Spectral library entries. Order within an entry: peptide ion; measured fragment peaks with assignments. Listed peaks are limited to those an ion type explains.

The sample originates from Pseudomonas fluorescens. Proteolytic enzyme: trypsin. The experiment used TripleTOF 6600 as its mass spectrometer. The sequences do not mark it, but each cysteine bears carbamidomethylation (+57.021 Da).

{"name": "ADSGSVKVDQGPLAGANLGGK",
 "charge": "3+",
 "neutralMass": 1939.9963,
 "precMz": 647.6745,
 "peaks": [[129.1023,2,"y1-18"],[159.0773,2,"a2"],[186.1218,3,"y2-18"],[187.0714,4,"b2"],[261.1558,2,"y3"],[285.1575,3,"int NLG"],[488.2831,5,"y5"],[499.2151,3,"b6-18"],[517.2212,3,"b6"],[559.3193,7,"y6"],[616.3405,100,"y7"],[687.3769,66,"y8"],[744.3884,3,"b8"],[800.4618,18,"y9"],[841.4052,2,"b9-18"],[859.4175,5,"b9"],[897.5170,10,"y10"],[954.5338,10,"y11"],[987.4706,7,"b10"],[1026.4845,12,"b11-18"],[1044.4938,28,"b11"],[1141.5457,4,"b12"],[1197.6205,2,"y13"],[1226.6392,9,"a13"],[1254.6298,11,"b13"],[1307.6589,8,"b14-18"],[1325.6697,22,"b14"],[1424.7852,2,"y15"],[1523.8479,2,"y16"],[1610.8853,2,"y17"],[1667.9050,5,"y18"],[1754.9371,16,"y19"],[1941.0085,92,"p"]]}
Confidence: very strong, 99%

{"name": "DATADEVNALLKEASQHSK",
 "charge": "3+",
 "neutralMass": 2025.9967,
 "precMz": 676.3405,
 "peaks": [[86.0978,3,"Imm-L/I"],[159.0779,4,"a2"],[187.0700,3,"b2"],[270.1076,3,"b3-18"],[288.1202,3,"b3"],[341.1485,1,"b4-18"],[586.2977,2,"y5"],[657.3424,2,"y6"],[712.9041,2,"y13(2+)"],[777.4131,4,"y14(2+)"],[786.3819,1,"y7"],[826.4280,1,"y15-17(2+)"],[914.4711,4,"y8"],[1027.5560,4,"y9"],[1140.6344,1,"y10"],[1211.6746,1,"y11"],[1325.7252,2,"y12"],[1668.8627,29,"y15"],[1721.8857,2,"y16-18"],[1739.8949,28,"y16"],[1840.9388,7,"y17"],[2027.0200,100,"p"]]}
Confidence: strong, 90%
Other contenders: EASADEVNALLKEASQHSK (very weak, 10%)

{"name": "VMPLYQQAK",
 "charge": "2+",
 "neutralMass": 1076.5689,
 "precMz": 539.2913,
 "peaks": [[86.0975,2,"Imm-L/I"],[203.1225,8,"a2"],[231.1175,5,"b2"],[474.2679,2,"y4"],[637.3295,13,"y5"],[750.4124,7,"y6"],[847.4687,100,"y7"]]}
Confidence: very strong, 99%